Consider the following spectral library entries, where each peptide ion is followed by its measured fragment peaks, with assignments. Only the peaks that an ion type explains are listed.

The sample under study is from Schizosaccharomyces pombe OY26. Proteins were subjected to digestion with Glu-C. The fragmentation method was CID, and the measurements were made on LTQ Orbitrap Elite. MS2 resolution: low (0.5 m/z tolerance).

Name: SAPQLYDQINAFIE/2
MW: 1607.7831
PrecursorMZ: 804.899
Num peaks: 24
261.3 19 y2
408.1 20 y3
479.2 18 y4 or b5-H2O
593.2 13 y5
642.3 30 b6-H2O
660.3 82 b6
661.5 20 b6 isotope
689.4 7 y6-NH3
706.5 7 y6
775.3 13 b7
834.5 14 y7
903.3 10 b8
949.3 100 y8
1016.5 30 b9
1017.5 6 b9 isotope
1112.5 14 y9
1130.5 16 b10
1184.5 6 b11-NH3
1201.5 76 b11
1202.4 24 b11 isotope
1225.7 6 y10
1331.7 7 b12-NH3
1348.6 75 b12
1461.6 8 b13
Posterior probability: 0.99